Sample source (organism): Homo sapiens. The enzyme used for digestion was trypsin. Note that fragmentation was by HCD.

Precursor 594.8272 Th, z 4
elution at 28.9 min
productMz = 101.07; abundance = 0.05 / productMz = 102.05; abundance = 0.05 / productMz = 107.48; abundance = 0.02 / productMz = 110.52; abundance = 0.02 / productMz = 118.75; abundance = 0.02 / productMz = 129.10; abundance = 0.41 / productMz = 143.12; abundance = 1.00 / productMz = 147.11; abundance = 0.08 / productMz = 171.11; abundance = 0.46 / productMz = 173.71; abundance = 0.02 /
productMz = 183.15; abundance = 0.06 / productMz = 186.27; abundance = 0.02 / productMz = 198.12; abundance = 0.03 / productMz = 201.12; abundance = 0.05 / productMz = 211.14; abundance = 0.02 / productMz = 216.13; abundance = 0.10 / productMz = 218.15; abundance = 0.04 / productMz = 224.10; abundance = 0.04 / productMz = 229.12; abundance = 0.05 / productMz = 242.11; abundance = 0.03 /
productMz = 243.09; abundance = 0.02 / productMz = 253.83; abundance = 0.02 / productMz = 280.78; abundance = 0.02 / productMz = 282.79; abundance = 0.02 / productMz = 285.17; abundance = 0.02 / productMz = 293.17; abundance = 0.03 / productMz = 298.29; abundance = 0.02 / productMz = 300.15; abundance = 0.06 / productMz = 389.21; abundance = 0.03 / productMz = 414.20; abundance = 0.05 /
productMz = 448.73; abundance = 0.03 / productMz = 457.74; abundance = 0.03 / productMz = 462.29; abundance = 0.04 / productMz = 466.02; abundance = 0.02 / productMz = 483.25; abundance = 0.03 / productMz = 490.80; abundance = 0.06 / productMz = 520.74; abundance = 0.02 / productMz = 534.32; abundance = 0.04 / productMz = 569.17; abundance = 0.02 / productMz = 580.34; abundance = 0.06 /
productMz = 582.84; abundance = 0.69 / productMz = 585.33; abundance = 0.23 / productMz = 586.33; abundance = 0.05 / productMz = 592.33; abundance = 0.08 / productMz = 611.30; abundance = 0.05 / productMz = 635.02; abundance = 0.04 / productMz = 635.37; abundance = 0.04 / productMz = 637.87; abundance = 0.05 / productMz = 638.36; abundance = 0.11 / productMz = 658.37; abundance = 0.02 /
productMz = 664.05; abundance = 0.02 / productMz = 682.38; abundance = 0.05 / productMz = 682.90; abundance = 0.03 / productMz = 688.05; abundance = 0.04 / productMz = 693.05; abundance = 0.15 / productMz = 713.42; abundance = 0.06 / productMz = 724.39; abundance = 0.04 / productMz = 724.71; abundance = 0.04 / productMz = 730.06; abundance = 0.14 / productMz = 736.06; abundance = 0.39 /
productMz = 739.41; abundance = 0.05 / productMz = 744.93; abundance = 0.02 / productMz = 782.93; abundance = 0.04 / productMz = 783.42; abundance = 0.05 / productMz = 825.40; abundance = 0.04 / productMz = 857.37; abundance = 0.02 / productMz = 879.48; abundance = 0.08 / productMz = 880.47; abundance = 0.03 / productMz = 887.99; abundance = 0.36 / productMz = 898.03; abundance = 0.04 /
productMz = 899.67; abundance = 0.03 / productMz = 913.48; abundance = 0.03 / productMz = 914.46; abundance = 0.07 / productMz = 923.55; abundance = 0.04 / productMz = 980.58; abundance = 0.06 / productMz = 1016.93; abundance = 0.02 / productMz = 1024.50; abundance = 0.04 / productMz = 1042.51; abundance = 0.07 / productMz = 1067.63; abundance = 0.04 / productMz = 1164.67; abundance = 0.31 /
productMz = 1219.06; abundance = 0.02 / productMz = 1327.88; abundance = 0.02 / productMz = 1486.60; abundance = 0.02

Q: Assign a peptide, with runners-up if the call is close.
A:
  AVESSKPLSNAQPSGPLKPVGNAK 99%

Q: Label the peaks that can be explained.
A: 147.11: y1 | 218.15: y2 | 389.21: y4 | 585.33: y6 | 293.17: y6^2 | 713.42: y7 | 923.55: y9 | 462.29: y9^2 | 980.58: y10 | 490.80: y10^2 | 1067.63: y11 | 534.32: y11^2 | 1164.67: y12 | 582.84: y12^2 | 682.38: y14^2 | 739.41: y15^2 | 782.93: y16^2 | 887.99: y18^2 | 592.33: y18^3 | 635.02: y19^3 | 664.05: y20^3 | 693.05: y21^3 | 736.06: y22^3 | 171.11: b2 | 300.15: b3 | 129.10: y1-H2O | 201.12: y2-NH3 | 637.87: y13-H2O^2 | 638.36: y13-NH3^2 | 879.48: y18-NH3^2 | 143.12: a2 | 183.15: PL-CO internal | 198.12: SK-H2O internal | 211.14: PL internal | 216.13: SK internal | 224.10: PSG-H2O internal | 229.12: VE internal | 242.11: PSG internal | 483.25: PLSNA internal | 580.34: PSGPLK internal | 101.07: Imm-Q | 102.05: Imm-E | 783.42: y16^2 iso1

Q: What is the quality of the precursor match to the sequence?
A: Theoretical m/z 594.8275; mass error -0.5 ppm.

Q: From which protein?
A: Myosin light chain kinase, smooth muscle (MYLK, Q15746), residues 1007 to 1030.

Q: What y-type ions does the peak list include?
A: y1, y2, y4, y6, y7, y9, y10, y11, y12, y14, y15, y16, y18, y19, y20, y21 and y22.

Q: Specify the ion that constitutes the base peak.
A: You are looking at a2 at m/z 143.12, which corresponds to the first 2 residues (AV), charge 1+, minus CO.